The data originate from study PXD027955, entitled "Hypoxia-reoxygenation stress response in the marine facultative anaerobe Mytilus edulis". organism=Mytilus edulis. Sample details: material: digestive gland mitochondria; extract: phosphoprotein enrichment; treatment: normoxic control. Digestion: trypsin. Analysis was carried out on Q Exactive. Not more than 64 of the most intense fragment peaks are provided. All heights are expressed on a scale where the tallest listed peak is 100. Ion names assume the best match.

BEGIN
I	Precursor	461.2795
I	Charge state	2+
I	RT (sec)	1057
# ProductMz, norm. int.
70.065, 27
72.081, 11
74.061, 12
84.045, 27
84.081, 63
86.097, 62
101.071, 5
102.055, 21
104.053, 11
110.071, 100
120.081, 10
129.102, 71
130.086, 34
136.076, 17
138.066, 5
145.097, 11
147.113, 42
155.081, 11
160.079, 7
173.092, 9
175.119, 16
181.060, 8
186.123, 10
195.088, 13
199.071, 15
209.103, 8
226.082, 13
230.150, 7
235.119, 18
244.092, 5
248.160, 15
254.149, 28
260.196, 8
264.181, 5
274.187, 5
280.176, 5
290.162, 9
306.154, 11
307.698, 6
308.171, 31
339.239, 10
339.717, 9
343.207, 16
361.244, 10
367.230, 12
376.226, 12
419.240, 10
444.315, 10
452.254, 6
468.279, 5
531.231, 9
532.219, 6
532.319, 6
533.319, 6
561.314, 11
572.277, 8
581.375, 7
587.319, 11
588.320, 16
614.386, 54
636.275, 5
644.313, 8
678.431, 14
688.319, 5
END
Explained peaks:
| m/z | ion |
|---|---|
| 147.113 | y1 |
| 248.160 | y2 |
| 361.244 | y3 |
| 614.386 | y6 |
| 307.698 | y6(2+) |
| 376.226 | y7(2+) |
| 308.171 | b3 |
| 561.314 | b6 |
| 129.102 | y1-H2O |
| 130.086 | y1-NH3 |
| 230.150 | y2-H2O |
| 290.162 | b3-H2O |
| 280.176 | a3 |
| 533.319 | a6 |
| 155.081 | PG internal |
| 195.088 | GH internal |
| 235.119 | HP internal |
| 254.149 | PGV internal |
| 367.230 | PGVI internal |
| 468.279 | PGVIT internal |
| 70.065 | immonium P |
| 72.081 | immonium V |
| 74.061 | immonium T |
| 84.081 | immonium K-NH3 |
| 86.097 | immonium L/I |
| 110.071 | immonium H |
Plausible peptides: {"LGHPGVITK": 0.99}
Modifications: none; Precursor neutral mass: 920.544 Da; Order taken from the database: L1-G2, P4-V6